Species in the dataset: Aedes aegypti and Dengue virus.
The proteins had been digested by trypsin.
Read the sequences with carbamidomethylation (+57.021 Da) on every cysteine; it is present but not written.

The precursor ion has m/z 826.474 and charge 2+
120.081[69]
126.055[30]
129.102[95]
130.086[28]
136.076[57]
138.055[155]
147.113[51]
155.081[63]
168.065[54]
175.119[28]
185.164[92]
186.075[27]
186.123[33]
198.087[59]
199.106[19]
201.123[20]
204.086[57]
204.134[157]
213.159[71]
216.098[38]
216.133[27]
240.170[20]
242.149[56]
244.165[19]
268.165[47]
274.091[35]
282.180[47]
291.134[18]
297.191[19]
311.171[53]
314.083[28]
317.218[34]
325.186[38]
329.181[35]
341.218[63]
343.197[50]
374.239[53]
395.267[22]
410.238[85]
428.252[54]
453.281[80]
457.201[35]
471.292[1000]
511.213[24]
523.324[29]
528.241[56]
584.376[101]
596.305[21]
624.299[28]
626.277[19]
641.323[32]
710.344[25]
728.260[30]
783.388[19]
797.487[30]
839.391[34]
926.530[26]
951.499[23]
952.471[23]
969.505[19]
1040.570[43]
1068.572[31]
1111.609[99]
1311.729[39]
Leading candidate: VLQSIANENVIPGIGK
Confidence: 0.99
Formula: C73H126N20O23 | Calculated mass: 1650.9305 Da | Cleavages seen: 14 of 15 | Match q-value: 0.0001 | Source protein: Solute carrier family 12 member 8 (5576041, Q6XL80) | Protein positions: 375-390 | Species: Aedes aegypti | Order not fixed by the main ion series: V1-L2
Peak labels: 147.11 is y1+ | 204.13 is y2+ | 317.22 is y3+ | 374.24 is y4+ | 471.29 is y5+ | 584.38 is y6+ | 797.49 is y8+ | 926.53 is y9+ | 1040.57 is y10+ | 1111.61 is y11+ | 1311.73 is y13+ | 213.16 is b2+ | 341.22 is b3+ | 428.25 is b4+ | 969.51 is b9+ | 1068.57 is b10+ | 129.10 is y1-H2O+ | 130.09 is y1-NH3+ | 186.12 is y2-H2O+ | 410.24 is b4-H2O+ | 523.32 is b5-H2O+ | 952.47 is b9-NH3+ | 185.16 is a2+ | 155.08 is internal PG | 198.09 is internal QS-H2O | 201.12 is internal SI | 216.10 is internal QS | 242.15 is internal LQ | 268.17 is internal IPG | 311.17 is internal LQS-H2O | 325.19 is internal PGIG | 329.18 is internal LQS | 457.20 is internal NENV